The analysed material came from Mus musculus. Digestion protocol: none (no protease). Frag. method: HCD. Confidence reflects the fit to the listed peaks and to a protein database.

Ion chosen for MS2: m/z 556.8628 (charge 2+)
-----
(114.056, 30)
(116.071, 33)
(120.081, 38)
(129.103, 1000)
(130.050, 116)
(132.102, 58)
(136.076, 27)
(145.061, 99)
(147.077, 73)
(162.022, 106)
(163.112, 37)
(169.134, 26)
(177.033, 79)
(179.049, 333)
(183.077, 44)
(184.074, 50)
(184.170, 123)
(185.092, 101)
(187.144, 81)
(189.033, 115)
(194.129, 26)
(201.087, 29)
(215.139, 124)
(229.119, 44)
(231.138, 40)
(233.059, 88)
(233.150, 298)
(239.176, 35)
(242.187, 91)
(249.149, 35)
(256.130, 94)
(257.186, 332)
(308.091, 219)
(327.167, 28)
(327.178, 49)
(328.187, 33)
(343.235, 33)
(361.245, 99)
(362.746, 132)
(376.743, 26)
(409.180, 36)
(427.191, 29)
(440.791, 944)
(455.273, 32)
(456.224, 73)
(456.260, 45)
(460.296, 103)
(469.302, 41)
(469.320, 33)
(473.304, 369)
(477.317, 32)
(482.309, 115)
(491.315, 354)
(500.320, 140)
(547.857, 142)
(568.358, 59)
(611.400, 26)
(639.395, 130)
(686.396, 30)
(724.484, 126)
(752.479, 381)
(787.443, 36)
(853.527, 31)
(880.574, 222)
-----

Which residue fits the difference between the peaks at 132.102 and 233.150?
The difference is 101.048, which corresponds to threonine (T), residue mass 101.048.

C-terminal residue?
Leucine or isoleucine, symbol L/I.

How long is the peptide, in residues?
Residues: 10.

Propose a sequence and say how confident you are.
[+42.0106]-AGRKLALKTI (99%)

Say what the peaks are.
114.056	b1
132.102	y1
215.139	y2-H2O
233.150	y2
327.178	b3
343.235	y3-H2O
361.245	y3
376.743	b7²⁺
440.791	b8²⁺
455.273	b4
482.309	b9-H2O²⁺
491.315	b9²⁺
547.857	prec-H2O²⁺
568.358	b5
611.400	a6
639.395	b6
724.484	a7
752.479	b7
880.574	b8

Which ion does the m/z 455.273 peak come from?
m/z 455.273: b4, the first 4 residues (AGRK), charge 1+.

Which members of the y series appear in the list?
y1, y2 and y3.

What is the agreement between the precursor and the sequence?
The m/z should be 556.8611 in theory, so the error is +3.0 ppm.